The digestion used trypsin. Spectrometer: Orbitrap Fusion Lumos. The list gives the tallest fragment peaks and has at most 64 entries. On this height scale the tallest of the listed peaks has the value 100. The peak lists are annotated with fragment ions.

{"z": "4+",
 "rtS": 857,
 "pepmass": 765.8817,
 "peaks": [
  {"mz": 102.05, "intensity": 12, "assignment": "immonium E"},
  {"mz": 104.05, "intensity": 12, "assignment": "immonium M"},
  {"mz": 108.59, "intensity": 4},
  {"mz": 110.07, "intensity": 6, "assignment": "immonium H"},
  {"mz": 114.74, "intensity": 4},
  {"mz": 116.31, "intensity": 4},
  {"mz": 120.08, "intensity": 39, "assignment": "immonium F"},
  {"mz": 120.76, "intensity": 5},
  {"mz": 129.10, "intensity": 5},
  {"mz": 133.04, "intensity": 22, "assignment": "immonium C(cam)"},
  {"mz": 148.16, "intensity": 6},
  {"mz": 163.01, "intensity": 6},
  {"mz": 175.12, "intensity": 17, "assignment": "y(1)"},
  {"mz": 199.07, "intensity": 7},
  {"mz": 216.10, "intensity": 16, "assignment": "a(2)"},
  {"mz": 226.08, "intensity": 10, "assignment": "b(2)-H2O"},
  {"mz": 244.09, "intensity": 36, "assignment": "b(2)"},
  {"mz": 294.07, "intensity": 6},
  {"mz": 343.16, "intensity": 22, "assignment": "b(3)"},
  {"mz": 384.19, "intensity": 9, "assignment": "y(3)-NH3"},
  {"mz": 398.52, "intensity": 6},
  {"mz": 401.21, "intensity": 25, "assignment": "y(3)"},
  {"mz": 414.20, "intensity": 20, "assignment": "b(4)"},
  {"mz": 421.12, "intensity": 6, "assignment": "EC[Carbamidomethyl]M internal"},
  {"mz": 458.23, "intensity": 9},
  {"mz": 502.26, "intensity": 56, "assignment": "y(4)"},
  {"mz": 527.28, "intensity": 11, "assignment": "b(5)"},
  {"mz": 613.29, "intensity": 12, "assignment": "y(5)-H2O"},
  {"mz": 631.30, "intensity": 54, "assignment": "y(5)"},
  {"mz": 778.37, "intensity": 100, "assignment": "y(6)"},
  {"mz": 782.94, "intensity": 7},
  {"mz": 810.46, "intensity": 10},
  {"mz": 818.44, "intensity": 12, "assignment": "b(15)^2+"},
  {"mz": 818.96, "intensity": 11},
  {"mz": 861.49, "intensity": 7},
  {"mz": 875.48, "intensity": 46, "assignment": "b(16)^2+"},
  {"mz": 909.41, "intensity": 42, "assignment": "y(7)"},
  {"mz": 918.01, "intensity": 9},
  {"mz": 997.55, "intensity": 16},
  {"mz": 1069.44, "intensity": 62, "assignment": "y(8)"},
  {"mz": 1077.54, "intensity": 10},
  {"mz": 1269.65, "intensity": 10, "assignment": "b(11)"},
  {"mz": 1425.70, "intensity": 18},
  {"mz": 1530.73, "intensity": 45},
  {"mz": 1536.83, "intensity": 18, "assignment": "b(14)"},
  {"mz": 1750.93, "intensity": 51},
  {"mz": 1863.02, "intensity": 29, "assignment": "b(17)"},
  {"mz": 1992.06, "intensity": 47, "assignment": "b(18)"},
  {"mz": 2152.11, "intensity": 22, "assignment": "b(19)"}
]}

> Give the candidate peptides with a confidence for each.
NEVAILQNLHHPGIVNLEC[Carbamidomethyl]MFETPER, high, 99%

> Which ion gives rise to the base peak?
The ion y(6) accounts for m/z 778.37: the last 6 residues (FETPER), charge 1+.